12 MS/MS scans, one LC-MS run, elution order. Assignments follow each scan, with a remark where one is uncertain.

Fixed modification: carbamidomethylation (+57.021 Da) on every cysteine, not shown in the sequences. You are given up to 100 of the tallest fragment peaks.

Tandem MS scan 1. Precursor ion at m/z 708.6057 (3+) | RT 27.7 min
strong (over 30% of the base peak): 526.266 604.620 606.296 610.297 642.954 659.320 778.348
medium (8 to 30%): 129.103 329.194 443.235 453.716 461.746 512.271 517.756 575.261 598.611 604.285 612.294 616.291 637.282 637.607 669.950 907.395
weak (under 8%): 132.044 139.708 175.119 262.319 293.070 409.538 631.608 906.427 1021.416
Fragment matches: no assignments
Rank 1: no reliable match
Measured neutral mass: 2122.795 Da

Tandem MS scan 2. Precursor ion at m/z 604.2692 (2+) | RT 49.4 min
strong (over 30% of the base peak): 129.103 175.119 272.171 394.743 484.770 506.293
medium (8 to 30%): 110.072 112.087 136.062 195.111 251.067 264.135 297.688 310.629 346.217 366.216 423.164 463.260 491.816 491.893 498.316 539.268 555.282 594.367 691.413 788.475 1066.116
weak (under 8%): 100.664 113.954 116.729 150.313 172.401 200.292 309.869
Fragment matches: y_1 +R at 175.12, y_2 +P at 272.17, p-H3PO4²⁺ at 555.28, immonium R-NH3 at 112.09
Rank 1: KKT[Phospho]T[Phospho]VSMPR
ID confidence: 0.15
Close rivals: KKTT[Phospho]VS[Phospho]MPR, probability 0.15; KKT[Phospho]TVS[Phospho]MPR, probability 0.15
Measured neutral mass: 1206.524 Da

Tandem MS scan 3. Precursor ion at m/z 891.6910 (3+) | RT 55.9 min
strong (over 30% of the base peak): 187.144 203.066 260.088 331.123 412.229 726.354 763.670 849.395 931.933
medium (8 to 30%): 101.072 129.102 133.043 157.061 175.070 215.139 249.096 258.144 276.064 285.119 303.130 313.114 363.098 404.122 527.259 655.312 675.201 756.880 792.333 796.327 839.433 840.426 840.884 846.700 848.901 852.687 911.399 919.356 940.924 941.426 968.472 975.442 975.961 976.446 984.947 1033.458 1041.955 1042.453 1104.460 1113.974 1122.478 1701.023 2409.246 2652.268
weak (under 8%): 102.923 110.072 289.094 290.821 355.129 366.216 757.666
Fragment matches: no assignments
Rank 1: no confident match
Measured neutral mass: 2672.051 Da

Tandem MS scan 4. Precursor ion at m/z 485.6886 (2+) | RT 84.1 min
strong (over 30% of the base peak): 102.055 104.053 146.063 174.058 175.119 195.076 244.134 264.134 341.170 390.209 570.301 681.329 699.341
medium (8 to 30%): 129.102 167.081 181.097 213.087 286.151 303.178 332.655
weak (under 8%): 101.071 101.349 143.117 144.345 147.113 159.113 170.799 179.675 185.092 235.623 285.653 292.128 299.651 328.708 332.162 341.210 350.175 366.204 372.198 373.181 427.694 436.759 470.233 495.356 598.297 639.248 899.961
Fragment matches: y_1 +R at 175.12, y_2 +Q at 303.18, y_3 +S at 390.21, y_4²⁺ +P at 244.13, b_1 +[Acetyl]-M at 174.06, y_2-NH3 at 286.15, y_3-H2O at 372.20, y_3-NH3 at 373.18, y_4-NH3 at 470.23, y_4-NH3²⁺ at 235.62, y_5-H3PO4 at 570.30, y_5-H3PO4²⁺ at 285.65, y_6-H3PO4 at 699.34, y_6-H3PO4²⁺ at 350.18, a_1 at 146.06, internal-PS-H2O at 167.08, internal-PS at 185.09, immonium Q at 101.07, immonium E at 102.06, immonium M at 104.05
Rank 1: [Acetyl]-MET[Phospho]PSQR
ID confidence: 0.98
Close rivals: nothing close
Modified residues: acetylation on the N-terminus and phosphorylation on T3 | Matched intensity: 63% | Protein: Prelamin-A/C (LMNA, P02545) | Measured neutral mass: 969.363 Da | Order not fixed by the main ion series: E2-T3

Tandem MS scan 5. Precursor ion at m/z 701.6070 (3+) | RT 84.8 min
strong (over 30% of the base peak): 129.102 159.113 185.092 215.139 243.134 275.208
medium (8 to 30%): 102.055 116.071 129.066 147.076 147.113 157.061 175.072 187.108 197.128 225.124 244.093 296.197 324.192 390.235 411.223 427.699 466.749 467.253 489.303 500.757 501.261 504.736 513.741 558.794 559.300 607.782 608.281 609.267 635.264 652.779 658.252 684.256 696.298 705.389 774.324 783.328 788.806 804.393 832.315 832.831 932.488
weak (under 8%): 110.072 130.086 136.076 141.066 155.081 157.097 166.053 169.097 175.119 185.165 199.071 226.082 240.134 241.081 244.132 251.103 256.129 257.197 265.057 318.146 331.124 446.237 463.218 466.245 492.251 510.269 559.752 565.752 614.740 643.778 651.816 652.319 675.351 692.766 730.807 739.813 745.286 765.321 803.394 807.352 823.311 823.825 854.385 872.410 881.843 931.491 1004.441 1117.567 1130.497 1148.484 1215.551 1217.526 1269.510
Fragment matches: y_1 +K at 147.11, y_2 +K at 275.21, y_3 +D at 390.24, y_4 +V at 489.30, b_2 +EL at 243.13, y_1-H2O at 129.10, y_1-NH3 at 130.09, y_2-H2O at 257.20, y_3-NH3²⁺ at 187.11, y_11-H3PO4²⁺ at 614.74, y_12-H3PO4²⁺ at 658.25, y_14-H3PO4²⁺ at 745.29, y_15-H3PO4²⁺ at 788.81, y_16-H3PO4²⁺ at 832.32, b_2-H2O at 225.12, b_3-H2O at 324.19, b_4-H2O at 411.22, a_1 at 102.06, a_2 at 215.14
Rank 1: ELVSSSSSGS[Phospho]DS[Phospho]DSEVDKK
ID confidence: 0.75
Close rivals: ELVSSSSS[Phospho]GSDS[Phospho]DSEVDKK, probability 0.05
Measured neutral mass: 2101.799 Da

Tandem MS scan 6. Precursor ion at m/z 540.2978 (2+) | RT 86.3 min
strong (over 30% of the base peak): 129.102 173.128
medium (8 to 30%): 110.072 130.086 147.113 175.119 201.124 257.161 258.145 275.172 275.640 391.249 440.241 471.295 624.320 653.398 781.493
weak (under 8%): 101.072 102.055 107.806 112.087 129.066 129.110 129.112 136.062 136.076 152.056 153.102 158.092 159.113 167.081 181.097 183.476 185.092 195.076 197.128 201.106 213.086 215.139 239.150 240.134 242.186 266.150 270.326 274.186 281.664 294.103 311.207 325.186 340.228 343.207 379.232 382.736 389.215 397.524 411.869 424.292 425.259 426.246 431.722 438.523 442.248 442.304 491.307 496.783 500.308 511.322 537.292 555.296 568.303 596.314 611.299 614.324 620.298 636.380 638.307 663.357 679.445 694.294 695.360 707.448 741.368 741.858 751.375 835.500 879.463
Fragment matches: y_1 +K at 147.11, y_2 +Q at 275.17, y_4 +PV at 471.30, y_6 +LS[Phospho] at 751.38, y_7 +K at 879.46, y_7²⁺ at 440.24, y_8²⁺ +L at 496.78, b_2 +SL at 201.12, b_4 +KL at 442.30, y_1-H2O at 129.10, y_1-NH3 at 130.09, y_2-H2O at 257.16, y_2-NH3 at 258.15, y_6-H3PO4 at 653.40, y_7-H3PO4 at 781.49, y_7-H3PO4²⁺ at 391.25, y_7-NH3²⁺ at 431.72, b_3-H2O at 311.21, b_4-H2O at 424.29, b_5-H3PO4 at 511.32, b_7-H3PO4 at 707.45, b_8-H3PO4 at 835.50, a_2 at 173.13, p-H3PO4²⁺ at 491.31, internal-PV at 197.13, internal-LK at 242.19, internal-PVQ at 325.19, immonium Q at 101.07
Rank 1: SLKLS[Phospho]PVQK
ID confidence: 0.98
Close rivals: nothing close
Modified residues: phosphorylation on S5 | Matched intensity: 65% | Protein: X-linked retinitis pigmentosa GTPase regulator (RPGR, Q92834) | Measured neutral mass: 1078.581 Da | Order not fixed by the main ion series: P6-V7

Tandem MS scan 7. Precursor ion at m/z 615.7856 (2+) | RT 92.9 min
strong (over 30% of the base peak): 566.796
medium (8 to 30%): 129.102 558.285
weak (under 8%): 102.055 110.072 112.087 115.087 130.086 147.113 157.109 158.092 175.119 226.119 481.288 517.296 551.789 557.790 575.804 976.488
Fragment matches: y_1 +R at 175.12, b_5 at 481.29, y_1-H2O at 157.11, y_1-NH3 at 158.09, y_10-H3PO4 at 976.49, p-H3PO4²⁺ at 566.80, immonium R-NH3 at 112.09
Rank 1: RGGPIS[Phospho]FSSSR
ID confidence: 0.25
Close rivals: RGGPISFS[Phospho]SSR, probability 0.20; RGGPISFSSS[Phospho]R, probability 0.20; RGGPISFSS[Phospho]SR, probability 0.15
Protein: Myosin-10 (MYH10, P35580) | Measured neutral mass: 1229.557 Da

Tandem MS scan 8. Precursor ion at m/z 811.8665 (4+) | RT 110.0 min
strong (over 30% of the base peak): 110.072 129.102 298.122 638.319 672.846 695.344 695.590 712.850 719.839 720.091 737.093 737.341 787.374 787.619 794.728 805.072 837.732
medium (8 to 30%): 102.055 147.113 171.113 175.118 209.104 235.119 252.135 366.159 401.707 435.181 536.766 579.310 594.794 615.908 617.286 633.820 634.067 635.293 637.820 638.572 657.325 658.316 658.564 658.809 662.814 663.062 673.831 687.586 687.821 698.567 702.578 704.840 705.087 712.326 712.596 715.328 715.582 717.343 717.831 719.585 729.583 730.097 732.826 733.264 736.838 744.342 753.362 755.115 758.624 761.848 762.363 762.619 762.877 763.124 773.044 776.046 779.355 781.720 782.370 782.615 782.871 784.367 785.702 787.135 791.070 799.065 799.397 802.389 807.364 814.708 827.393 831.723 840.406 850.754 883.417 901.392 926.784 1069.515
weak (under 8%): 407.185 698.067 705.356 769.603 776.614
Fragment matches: no assignments
Rank 1: unknown
Measured neutral mass: 3243.437 Da

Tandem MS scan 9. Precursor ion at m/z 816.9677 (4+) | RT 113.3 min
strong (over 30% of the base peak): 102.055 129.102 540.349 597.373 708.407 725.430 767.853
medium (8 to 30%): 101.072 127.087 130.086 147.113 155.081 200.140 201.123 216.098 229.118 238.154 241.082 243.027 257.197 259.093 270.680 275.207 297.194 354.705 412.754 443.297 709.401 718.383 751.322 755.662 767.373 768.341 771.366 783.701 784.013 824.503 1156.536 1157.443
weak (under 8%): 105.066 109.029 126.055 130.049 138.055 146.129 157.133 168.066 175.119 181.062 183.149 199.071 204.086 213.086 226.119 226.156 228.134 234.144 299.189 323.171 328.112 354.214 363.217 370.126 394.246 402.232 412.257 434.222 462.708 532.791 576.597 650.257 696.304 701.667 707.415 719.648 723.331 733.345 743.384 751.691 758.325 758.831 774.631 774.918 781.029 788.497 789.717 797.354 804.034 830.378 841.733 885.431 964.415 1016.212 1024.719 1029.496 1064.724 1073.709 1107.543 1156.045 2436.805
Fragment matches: no assignments
Rank 1: no reliable match
Measured neutral mass: 3263.842 Da

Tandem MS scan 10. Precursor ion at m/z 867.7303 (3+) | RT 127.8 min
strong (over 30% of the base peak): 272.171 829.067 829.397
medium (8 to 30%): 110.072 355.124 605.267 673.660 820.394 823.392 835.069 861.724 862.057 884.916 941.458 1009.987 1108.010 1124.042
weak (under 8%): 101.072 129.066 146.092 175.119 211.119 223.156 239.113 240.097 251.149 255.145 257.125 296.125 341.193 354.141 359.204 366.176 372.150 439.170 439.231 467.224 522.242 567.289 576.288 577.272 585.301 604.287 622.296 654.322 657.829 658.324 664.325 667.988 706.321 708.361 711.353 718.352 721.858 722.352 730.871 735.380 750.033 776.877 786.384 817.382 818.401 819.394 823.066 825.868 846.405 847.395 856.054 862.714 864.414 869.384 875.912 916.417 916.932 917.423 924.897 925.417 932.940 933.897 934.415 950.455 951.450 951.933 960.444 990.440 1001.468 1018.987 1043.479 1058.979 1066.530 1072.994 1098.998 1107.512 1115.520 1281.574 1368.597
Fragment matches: y_1 +R at 175.12, y_2 +P at 272.17, y_3 +S at 359.20, y_5 +PE at 585.30, y_13²⁺ at 825.87, y_14²⁺ +S at 869.38, y_15²⁺ +E at 933.90, y_16²⁺ +L at 990.44, y_17²⁺ +H at 1058.98, y_18²⁺ +L at 1115.52, b_2 +QQ at 257.13, b_3 +D at 372.15, b_5 +LH at 622.30, b_6 +L at 735.38, b_7 +E at 864.41, b_8 +S at 951.45, b_12²⁺ at 730.87, y_2-NH3 at 255.15, y_3-H2O at 341.19, y_5-H2O at 567.29, y_6-H3PO4 at 654.32, y_7-H3PO4 at 817.38, y_9-H3PO4 at 1043.48, y_9-H3PO4²⁺ at 522.24, y_11-H3PO4²⁺ at 664.33, y_13-H3PO4²⁺ at 776.88, y_14-H3PO4²⁺ at 820.39, y_15-H3PO4²⁺ at 884.92, y_15-H2O²⁺ at 924.90, y_16-H3PO4²⁺ at 941.46, y_17-H3PO4²⁺ at 1009.99, y_18-H3PO4²⁺ at 1066.53, y_19-H3PO4²⁺ at 1124.04, b_2-H2O at 239.11, b_2-NH3 at 240.10, b_3-H2O at 354.14, b_3-NH3 at 355.12, b_4-H2O at 467.22, b_5-H2O at 604.29, b_5-NH3 at 605.27, b_6-NH3 at 718.35, b_7-H2O at 846.41, b_7-NH3 at 847.40, b_8-NH3 at 934.42, b_11-H2O²⁺ at 657.83, b_11-NH3²⁺ at 658.32, b_12-H2O²⁺ at 721.86, b_12-NH3²⁺ at 722.35, b_15-NH3²⁺ at 916.93, b_18-H3PO4²⁺ at 1072.99, a_1 at 101.07, p-H3PO4³⁺ at 835.07, p-H2O³⁺ at 861.72, p-NH3³⁺ at 862.06, internal-LH-CO at 223.16, internal-LH at 251.15, internal-DLH at 366.18, immonium H at 110.07
Rank 1: QQDLHLESPQRQPEYS[Phospho]PESPR
ID confidence: 0.70
Close rivals: QQDLHLESPQRQPEYSPES[Phospho]PR, probability 0.25
Protein: Coiled-coil domain-containing protein 86 (CCDC86, Q9H6F5) | Measured neutral mass: 2600.169 Da

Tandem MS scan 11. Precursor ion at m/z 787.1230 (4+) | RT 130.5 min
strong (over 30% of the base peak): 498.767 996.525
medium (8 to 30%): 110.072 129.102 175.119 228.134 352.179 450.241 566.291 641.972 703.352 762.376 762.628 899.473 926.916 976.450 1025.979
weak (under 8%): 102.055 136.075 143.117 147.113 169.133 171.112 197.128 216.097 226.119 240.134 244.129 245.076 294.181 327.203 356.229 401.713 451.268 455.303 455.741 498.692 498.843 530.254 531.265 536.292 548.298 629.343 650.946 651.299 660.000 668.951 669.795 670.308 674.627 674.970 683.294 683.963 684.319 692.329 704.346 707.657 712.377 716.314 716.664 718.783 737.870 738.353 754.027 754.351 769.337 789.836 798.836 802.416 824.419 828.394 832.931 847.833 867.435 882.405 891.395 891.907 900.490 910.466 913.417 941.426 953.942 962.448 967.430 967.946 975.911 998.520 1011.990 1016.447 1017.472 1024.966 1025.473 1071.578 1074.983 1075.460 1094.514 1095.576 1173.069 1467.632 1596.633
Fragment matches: no assignments
Rank 1: no reliable match
Measured neutral mass: 3144.463 Da

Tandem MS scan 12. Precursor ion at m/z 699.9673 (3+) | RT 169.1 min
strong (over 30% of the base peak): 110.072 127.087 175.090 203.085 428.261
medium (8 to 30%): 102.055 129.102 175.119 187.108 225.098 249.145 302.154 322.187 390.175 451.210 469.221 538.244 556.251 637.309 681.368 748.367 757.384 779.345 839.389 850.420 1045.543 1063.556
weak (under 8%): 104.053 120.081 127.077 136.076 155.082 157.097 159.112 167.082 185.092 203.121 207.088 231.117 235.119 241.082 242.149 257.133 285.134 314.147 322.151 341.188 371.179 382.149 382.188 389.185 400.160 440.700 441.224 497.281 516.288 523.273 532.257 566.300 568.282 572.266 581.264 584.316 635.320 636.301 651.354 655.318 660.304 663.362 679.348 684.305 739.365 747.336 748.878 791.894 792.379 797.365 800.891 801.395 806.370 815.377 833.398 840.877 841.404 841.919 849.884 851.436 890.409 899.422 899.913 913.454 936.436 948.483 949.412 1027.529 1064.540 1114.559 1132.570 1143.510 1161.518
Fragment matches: y_1 +R at 175.12, y_4 +PGV at 428.26, y_7 +PSS[Phospho] at 779.35, y_7²⁺ at 390.18, y_8²⁺ +T at 440.70, y_11 +PPS at 1161.52, y_11²⁺ at 581.26, b_2 +AM at 203.09, b_3 +V at 302.15, b_4 +S at 389.19, y_5-H3PO4 at 497.28, y_5-H3PO4²⁺ at 249.15, y_6-H3PO4 at 584.32, y_7-H3PO4 at 681.37, y_7-H3PO4²⁺ at 341.19, y_9-H2O at 949.41, y_11-H3PO4 at 1063.56, y_11-H2O at 1143.51, y_11-H2O²⁺ at 572.27, y_13-H3PO4²⁺ at 684.31, y_15-H3PO4²⁺ at 806.37, y_16-H3PO4²⁺ at 849.88, y_17-H3PO4²⁺ at 899.42, b_8-H3PO4 at 839.39, b_9-H3PO4 at 936.44, a_2 at 175.09, internal-PG-CO at 127.09, internal-GV-CO at 129.10, internal-PG at 155.08, internal-GV at 157.10, internal-VS-CO at 159.11, internal-SP-H2O at 167.08, internal-SP at 185.09, internal-VS at 187.11, internal-MV-CO at 203.12, internal-MV at 231.12, internal-FH at 285.13, internal-PFH at 382.19, internal-SPFH at 469.22, immonium M at 104.05, immonium H at 110.07, immonium F at 120.08
Rank 1: AMVSPFHS[Phospho]PPSTPSS[Phospho]PGVR
ID confidence: 0.85
Close rivals: AMVSPFHSPPS[Phospho]TPSS[Phospho]PGVR, probability 0.05
Modified residues: phosphorylation on S8 and phosphorylation on S15 | Matched intensity: 68% | Protein: CapZ-interacting protein (RCSD1, Q6JBY9) | Measured neutral mass: 2096.880 Da | Order not fixed by the main ion series: A1-M2, P5-S8, P9-S11, P13-S15, P16-V18

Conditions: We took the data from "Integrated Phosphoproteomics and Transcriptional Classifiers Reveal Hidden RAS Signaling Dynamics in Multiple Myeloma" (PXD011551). The sample analysed here came from Homo sapiens. Phosphoproteomics of human multiple myeloma cell lines to study RAS-related signaling. Here two lines, MM.1S and AMO-1, are profiled in three biological replicates each, label-free. Cells lysed in guanidine HCl, trypsin digested, desalted on C18, phosphopeptides enriched by Fe3+-IMAC; nanoLC 3.5 h gradient on C18, Q Exactive Plus, data-dependent HCD, label-free. Sample conditions: health: multiple myeloma; strain: AMO-1; extract: phosphopeptide enrichment (Fe3+-IMAC). Digestion was done with trypsin. The spectra come from Q Exactive Plus, and fragmentation was by HCD.